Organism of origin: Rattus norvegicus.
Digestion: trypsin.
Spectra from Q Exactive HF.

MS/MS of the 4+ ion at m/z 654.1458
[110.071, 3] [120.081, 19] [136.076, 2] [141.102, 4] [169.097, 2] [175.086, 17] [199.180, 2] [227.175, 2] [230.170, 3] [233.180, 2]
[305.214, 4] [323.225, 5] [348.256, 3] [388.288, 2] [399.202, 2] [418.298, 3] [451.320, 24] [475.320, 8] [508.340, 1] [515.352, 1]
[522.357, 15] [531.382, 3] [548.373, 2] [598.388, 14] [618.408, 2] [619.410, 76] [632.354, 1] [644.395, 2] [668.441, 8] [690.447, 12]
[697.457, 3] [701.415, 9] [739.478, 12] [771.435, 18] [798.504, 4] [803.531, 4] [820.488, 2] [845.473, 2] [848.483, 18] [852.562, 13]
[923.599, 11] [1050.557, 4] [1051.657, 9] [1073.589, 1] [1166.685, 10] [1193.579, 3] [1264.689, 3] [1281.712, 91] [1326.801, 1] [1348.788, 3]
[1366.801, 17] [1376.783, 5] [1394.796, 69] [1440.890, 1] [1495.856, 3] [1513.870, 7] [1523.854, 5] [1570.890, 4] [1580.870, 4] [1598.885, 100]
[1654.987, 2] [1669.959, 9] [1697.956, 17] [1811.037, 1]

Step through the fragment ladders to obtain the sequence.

Precursor (4+) at m/z 654.1458: neutral mass 2612.554 Da.

Take water plus a proton (19.018) as the start and read the y series from the C-terminus:
y1 451.320: +432.302 = K(+304.21)
y2 522.357: +71.037 = A
y3 619.410: +97.053 = P
y4 690.447: +71.037 = A
y5 803.531: +113.084 = L/I
From the end of the y ladder to the whole peptide (MH+): 1810.03 = a gap of unknown composition

b fragments, read from the N-terminus, starting with one proton (1.007):
b1 418.298: +417.291 = L/I with the terminal +304.21
b2 531.382: +113.084 = L/I
b3 668.441: +137.059 = H
b4 739.478: +71.037 = A
b5 852.562: +113.084 = L/I
b6 923.599: +71.037 = A
b7 1051.657: +128.058 = Q
b8 1166.685: +115.028 = D
b9 1281.712: +115.027 = D
b10 1394.796: +113.084 = L/I
b12 1598.885: +204.089 = a gap that could be F + G
b13 1697.956: +99.071 = V
b14 1811.037: +113.081 = L/I

Together the steps give [TMTpro]-LLHALAQDDL<204.089>VLLAPAK[TMTpro], with each open stretch written as its mass. Each L may be isoleucine.

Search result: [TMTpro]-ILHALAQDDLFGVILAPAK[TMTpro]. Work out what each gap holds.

FG weighs 204.090, for the gap of 204.089.
The whole peptide comes to 2612.555 Da, against 2612.554 measured.

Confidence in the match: almost certain
Explained peaks:
immonium H: 110.071
immonium F: 120.081
AP-CO internal: 141.102
AP internal: 169.097
IL-CO internal: 199.180
IL internal: 227.175
intact tag: 305.214
b1: 418.298
y1: 451.320
y7^2: 508.340
y2: 522.357
b2: 531.382
y3: 619.410
b9-H2O^2: 632.354
b3: 668.441
y4: 690.447
b4: 739.478
b11^2: 771.435
y5: 803.531
b5: 852.562
b6: 923.599
b7: 1051.657
b8: 1166.685
b9-NH3: 1264.689
b9: 1281.712
a10: 1366.801
b10-H2O: 1376.783
b10: 1394.796
b11-H2O: 1523.854
a12: 1570.890
b12-H2O: 1580.870
b12: 1598.885
a13: 1669.959
b13: 1697.956
b14: 1811.037